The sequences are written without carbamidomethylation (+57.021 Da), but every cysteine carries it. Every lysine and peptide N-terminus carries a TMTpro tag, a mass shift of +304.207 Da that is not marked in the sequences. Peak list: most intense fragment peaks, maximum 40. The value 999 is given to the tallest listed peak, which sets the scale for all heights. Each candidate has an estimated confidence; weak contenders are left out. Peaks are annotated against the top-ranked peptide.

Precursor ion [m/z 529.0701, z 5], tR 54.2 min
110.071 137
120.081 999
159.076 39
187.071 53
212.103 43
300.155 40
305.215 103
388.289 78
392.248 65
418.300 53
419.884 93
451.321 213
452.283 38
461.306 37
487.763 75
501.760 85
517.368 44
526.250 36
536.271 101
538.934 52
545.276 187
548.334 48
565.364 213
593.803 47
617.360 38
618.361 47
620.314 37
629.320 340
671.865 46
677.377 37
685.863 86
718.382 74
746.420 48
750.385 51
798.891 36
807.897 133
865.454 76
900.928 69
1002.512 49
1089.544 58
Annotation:
- 451.321: y1 +K
- 565.364: y2 +N
- 452.283: b1 +F
- 718.382: b3 +HE
- 865.454: b4 +F
- 1002.512: b5 +H
- 501.760: b5++
- 1089.544: b6 +S
- 545.276: b6++
- 593.803: b7++ +P
- 629.320: b8++ +A
- 419.884: b8+++
- 685.863: b9++ +L
- 750.385: b10++ +E
- 807.897: b11++ +D
- 538.934: b11+++
- 900.928: b13++ +AD
- 548.334: y2-NH3
- 677.377: y3-NH3
- 536.271: b6-H2O++
- 620.314: b8-H2O++
- 798.891: b11-H2O++
- 159.076: internal DA-CO
- 187.071: internal DA
- 526.250: internal PALED
- 110.071: imm(H)
- 120.081: imm(F)
- 305.215: tag ion
Putative IDs:
  FHEFHSPALEDADFENK - very strong
Mods: only the fixed ones
Calculated monoisotopic mass: 2640.3106 Da
Intensity explained: 85%
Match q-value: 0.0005
Species: Homo sapiens
Observed mass: 2640.314 Da

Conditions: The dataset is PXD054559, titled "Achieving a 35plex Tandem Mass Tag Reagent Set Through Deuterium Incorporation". The sample derives from Homo sapiens. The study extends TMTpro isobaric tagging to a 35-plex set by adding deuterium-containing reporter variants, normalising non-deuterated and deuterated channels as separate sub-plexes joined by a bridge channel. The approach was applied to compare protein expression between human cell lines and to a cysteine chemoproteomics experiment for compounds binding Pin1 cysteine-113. Conditions of this sample: material: cells. Digestion: trypsin. MS/MS fragmentation: HCD.